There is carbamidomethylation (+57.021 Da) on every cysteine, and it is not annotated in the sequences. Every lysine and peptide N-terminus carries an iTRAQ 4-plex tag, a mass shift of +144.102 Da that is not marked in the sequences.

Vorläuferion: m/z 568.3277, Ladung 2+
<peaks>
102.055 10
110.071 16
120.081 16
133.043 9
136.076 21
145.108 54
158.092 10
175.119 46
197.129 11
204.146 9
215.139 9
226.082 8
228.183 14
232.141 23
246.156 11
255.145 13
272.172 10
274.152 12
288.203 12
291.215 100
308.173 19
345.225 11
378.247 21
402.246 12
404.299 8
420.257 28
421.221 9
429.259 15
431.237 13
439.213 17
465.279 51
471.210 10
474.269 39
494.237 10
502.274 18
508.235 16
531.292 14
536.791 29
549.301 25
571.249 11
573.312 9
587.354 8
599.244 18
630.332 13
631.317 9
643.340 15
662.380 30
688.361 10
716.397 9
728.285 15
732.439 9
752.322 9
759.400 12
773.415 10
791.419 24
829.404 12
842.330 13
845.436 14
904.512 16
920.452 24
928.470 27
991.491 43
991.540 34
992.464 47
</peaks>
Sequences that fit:
* SLEIEEK | 0.99
Modifications: only the fixed ones | Molecular formula: C44[13C]6H86N10[15N]2O17 | Calculated mass: 1134.6376 Da | Explained intensity: 36% | Cleavages seen: 6 of 6 | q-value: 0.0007 | Observed mass: 1134.641 Da | Residues the ladder does not order: none
Assignments: 102.055 = imm E; 145.108 = tag ion; 204.146 = a1+; 232.141 = b1+; 291.215 = y1+; 345.225 = b2+; 402.246 = y2-H2O+; 420.257 = y2+; 474.269 = b3+; 531.292 = y3-H2O+; 549.301 = y3+; 587.354 = b4+; 662.380 = y4+; 716.397 = b5+; 773.415 = y5-H2O+; 791.419 = y5+; 845.436 = b6+; 904.512 = y6+

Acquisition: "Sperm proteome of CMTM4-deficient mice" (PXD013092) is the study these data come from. The sample derives from Mus musculus. Experimental condition: material: sperm; itraq mix: Cmtm4 knockout and wild type. Cleavage enzyme: trypsin. Analysis was carried out on Q Exactive.